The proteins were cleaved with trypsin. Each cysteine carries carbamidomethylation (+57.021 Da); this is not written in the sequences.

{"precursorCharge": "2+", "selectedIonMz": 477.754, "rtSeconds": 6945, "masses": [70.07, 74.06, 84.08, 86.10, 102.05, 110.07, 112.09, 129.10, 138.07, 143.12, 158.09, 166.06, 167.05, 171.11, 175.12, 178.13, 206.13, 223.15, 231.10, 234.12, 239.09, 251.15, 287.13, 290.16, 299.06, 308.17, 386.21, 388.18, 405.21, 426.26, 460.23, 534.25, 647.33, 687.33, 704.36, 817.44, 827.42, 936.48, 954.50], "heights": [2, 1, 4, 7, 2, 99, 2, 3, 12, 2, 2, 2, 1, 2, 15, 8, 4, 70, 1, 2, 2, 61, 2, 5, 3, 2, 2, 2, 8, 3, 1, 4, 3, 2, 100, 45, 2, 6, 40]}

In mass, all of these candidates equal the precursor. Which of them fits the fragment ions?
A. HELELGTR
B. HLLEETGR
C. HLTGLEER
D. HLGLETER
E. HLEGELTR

D, that is, HLGLETER. Matched b and y ions per candidate: 2 for A, 4 for B, 4 for C, 8 for D and 4 for E.

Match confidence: high
Interpreted peaks: immonium T = 74.06, immonium L/I = 86.10, immonium E = 102.05, immonium H = 110.07, immonium R-NH3 = 112.09, internal LG-CO = 143.12, y(1)-NH3 = 158.09, internal LG = 171.11, y(1) = 175.12, a(2) = 223.15, internal ET = 231.10, b(2) = 251.15, y(2)-NH3 = 287.13, b(3)-H2O = 290.16, b(3) = 308.17, y(3)-NH3 = 388.18, y(3) = 405.21, y(4) = 534.25, y(5) = 647.33, y(6)-NH3 = 687.33, y(6) = 704.36, y(7) = 817.44, parent = 954.50